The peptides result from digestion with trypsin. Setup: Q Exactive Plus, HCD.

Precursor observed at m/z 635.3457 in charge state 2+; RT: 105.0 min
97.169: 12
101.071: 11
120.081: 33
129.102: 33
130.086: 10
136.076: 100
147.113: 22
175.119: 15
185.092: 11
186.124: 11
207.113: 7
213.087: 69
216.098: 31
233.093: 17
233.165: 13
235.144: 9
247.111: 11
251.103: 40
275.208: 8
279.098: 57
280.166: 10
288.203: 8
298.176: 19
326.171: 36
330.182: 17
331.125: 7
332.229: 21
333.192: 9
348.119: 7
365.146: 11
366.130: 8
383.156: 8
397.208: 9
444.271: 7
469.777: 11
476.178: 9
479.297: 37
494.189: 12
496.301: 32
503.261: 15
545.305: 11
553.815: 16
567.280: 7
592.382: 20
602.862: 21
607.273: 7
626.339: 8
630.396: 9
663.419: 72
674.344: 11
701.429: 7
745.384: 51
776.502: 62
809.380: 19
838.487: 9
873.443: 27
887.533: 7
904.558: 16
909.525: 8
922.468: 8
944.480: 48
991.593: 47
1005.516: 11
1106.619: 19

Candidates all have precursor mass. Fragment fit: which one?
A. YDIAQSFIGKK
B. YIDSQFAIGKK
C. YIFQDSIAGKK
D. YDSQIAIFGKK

The answer is D. Count the b and y ions that match: 9 for A, 7 for B, 5 for C and 16 for D.

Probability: 0.99
Peak assignments:
- immonium Q, 101.071
- immonium F, 120.081
- y1-H2O, 129.102
- y1-NH3, 130.086
- immonium Y, 136.076
- y1, 147.113
- GK internal, 186.124
- SQ internal, 216.098
- a2, 251.103
- y2, 275.208
- b2, 279.098
- DSQ internal, 331.125
- y3, 332.229
- FGK internal, 333.192
- b3-H2O, 348.119
- b3, 366.130
- y8-NH3++, 444.271
- b4-H2O, 476.178
- y4, 479.297
- b4, 494.189
- y9++, 496.301
- y10-NH3++, 545.305
- y10++, 553.815
- y5, 592.382
- b5, 607.273
- prec-H2O++, 626.339
- y6, 663.419
- y7, 776.502
- y8-NH3, 887.533
- y8, 904.558
- y9, 991.593
- y10, 1106.619